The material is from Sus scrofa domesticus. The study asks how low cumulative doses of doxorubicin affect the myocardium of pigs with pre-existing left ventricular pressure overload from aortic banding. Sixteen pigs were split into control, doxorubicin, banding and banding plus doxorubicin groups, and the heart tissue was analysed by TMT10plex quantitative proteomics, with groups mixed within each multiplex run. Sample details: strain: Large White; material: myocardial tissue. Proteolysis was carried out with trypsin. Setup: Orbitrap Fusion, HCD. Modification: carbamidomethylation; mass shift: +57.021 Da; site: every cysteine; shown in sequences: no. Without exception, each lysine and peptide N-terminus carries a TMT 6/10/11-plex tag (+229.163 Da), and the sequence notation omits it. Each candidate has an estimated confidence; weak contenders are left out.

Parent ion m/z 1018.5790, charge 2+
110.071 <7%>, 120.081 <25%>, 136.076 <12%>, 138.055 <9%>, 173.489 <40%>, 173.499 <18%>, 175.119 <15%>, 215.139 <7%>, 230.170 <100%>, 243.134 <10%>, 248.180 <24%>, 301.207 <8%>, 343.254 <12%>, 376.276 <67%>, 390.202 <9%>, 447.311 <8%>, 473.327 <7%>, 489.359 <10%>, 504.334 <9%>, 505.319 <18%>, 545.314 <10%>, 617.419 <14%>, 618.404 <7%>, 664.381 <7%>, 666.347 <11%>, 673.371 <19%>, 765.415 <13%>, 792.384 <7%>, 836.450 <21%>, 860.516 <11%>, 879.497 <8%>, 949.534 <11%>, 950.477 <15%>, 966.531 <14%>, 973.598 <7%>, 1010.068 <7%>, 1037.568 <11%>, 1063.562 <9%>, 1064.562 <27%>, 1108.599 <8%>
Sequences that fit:
1. AGTVDYNIIGWLQK 99%
Elemental formula: C89[13C]8H152N20[15N]2O25; Mass error: -3.6 ppm; Share of listed intensity explained: 43%; Cleavages seen: 8 of 13; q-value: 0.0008; Precursor neutral mass: 2035.143 Da; Cleavage: one end was not made by the enzyme
Annotated peaks: 230.17 [cleaved tag], 376.28 [y1], 673.37 [b5], 950.48 [b7], 617.42 [y3], 136.08 [Y immonium], 860.52 [y5], 504.33 [y2], 1063.56 [b8], 301.21 [b1], 973.60 [y6], 1010.07 [precursor-17^2]